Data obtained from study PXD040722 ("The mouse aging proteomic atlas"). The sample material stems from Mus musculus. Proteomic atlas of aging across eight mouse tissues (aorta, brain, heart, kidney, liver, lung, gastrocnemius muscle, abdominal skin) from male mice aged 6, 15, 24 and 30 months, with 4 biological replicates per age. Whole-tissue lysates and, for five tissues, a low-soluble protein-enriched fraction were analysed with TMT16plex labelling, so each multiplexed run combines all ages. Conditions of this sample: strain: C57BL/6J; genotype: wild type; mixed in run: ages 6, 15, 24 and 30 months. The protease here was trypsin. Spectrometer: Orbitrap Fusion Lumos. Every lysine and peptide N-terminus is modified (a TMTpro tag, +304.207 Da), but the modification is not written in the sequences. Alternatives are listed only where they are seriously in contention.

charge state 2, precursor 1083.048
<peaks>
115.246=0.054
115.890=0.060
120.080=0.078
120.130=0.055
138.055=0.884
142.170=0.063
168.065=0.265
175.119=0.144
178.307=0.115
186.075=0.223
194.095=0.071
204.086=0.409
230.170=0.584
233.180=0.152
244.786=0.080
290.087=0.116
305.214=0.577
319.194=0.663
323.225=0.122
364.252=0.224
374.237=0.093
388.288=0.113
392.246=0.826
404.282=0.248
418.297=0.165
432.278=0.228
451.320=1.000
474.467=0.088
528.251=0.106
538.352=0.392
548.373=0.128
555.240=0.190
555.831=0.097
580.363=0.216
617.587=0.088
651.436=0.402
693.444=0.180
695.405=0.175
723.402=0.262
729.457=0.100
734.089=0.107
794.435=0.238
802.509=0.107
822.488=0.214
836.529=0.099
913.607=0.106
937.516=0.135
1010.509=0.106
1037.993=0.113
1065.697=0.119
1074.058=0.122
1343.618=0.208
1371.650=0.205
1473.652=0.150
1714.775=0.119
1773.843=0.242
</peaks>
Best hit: SPSFASEW(+31.99)DEIEK
Probability: 90%
Other contenders: -
Modifications: dioxidation on W8 | Chemical formula: C84[13C]14H147N17[15N]4O33 | Theoretical neutral mass: 2164.0821 Da | Share of listed intensity explained: 40% | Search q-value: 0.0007 | Neutral mass: 2164.081 Da | Residues whose order the peaks leave open: P2-F4, S6-E7
Fragment ions:
<peaks>
115.246=0.054 <n/a>
115.890=0.060 <n/a>
120.080=0.078 <immonium F>
120.130=0.055 <n/a>
138.055=0.884 <n/a>
142.170=0.063 <n/a>
168.065=0.265 <n/a>
175.119=0.144 <n/a>
178.307=0.115 <n/a>
186.075=0.223 <n/a>
194.095=0.071 <n/a>
204.086=0.409 <n/a>
230.170=0.584 <n/a>
233.180=0.152 <n/a>
244.786=0.080 <n/a>
290.087=0.116 <n/a>
305.214=0.577 <intact tag>
319.194=0.663 <n/a>
323.225=0.122 <n/a>
364.252=0.224 <a(1)>
374.237=0.093 <n/a>
388.288=0.113 <n/a>
392.246=0.826 <b(1)>
404.282=0.248 <n/a>
418.297=0.165 <n/a>
432.278=0.228 <n/a>
451.320=1.000 <y(1)>
474.467=0.088 <n/a>
528.251=0.106 <n/a>
538.352=0.392 <n/a>
548.373=0.128 <n/a>
555.240=0.190 <n/a>
555.831=0.097 <n/a>
580.363=0.216 <y(2)>
617.587=0.088 <n/a>
651.436=0.402 <n/a>
693.444=0.180 <y(3)>
695.405=0.175 <a(4)>
723.402=0.262 <b(4)>
729.457=0.100 <n/a>
734.089=0.107 <n/a>
794.435=0.238 <b(5)>
802.509=0.107 <n/a>
822.488=0.214 <y(4)>
836.529=0.099 <n/a>
913.607=0.106 <n/a>
937.516=0.135 <y(5)>
1010.509=0.106 <b(7)>
1037.993=0.113 <n/a>
1065.697=0.119 <n/a>
1074.058=0.122 <n/a>
1343.618=0.208 <b(9)>
1371.650=0.205 <y(8)>
1473.652=0.150 <n/a>
1714.775=0.119 <b(12)>
1773.843=0.242 <y(12)>
</peaks>